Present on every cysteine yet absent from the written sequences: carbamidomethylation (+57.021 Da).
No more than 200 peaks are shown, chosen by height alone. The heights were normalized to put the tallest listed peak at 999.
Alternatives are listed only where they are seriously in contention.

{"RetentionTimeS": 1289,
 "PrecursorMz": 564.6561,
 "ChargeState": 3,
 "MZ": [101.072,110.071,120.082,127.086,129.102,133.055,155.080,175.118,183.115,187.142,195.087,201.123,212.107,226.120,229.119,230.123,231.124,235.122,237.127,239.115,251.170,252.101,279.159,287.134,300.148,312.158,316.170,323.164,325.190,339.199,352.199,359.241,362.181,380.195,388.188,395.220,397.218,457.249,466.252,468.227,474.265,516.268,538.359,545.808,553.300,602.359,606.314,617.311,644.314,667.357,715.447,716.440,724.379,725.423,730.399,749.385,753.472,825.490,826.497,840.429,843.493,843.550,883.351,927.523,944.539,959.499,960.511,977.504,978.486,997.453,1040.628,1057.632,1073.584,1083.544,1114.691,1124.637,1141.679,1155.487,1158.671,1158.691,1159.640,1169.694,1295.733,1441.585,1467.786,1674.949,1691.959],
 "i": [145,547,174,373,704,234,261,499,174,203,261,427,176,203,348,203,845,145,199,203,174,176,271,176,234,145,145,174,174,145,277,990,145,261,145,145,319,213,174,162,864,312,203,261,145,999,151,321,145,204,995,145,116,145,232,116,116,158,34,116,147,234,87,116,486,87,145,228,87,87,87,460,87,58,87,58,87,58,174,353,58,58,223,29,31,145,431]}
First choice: GPNKHTLTQIKDAIR
Posterior probability: 0.99
Matched intensity: 54%
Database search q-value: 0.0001
Observed mass: 1690.946 Da
Interpreted peaks:
mz,ion
101.072,immonium Q
110.071,immonium H
127.086,a2
155.080,b2
175.118,y1
229.119,y4-NH3^2
239.115,HT internal
252.101,b3-NH3
352.199,HTL internal
359.241,y3
380.195,b4-NH3
397.218,b4
457.249,y4-NH3
474.265,y4
516.268,b5-H2O
545.808,b10^2
602.359,y5
617.311,b6-H2O
667.357,b12^2
715.447,y6
730.399,b7-H2O
825.490,y7-H2O
826.497,y7-H2O+i
843.493,y7
927.523,y8-NH3
944.539,y8
959.499,b9-H2O
977.504,b9
1040.628,y9-NH3
1057.632,y9
1073.584,b10-NH3
1141.679,y10-NH3
1158.691,y10
1295.733,y11

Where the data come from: Taxon: Oryctolagus cuniculus. Recorded for this sample: strain: paternal line R; material: seminal plasma; extract: 1D SDS-PAGE gel slices, in-gel trypsin digest. Digested with trypsin. Instrument of acquisition: TripleTOF 5600.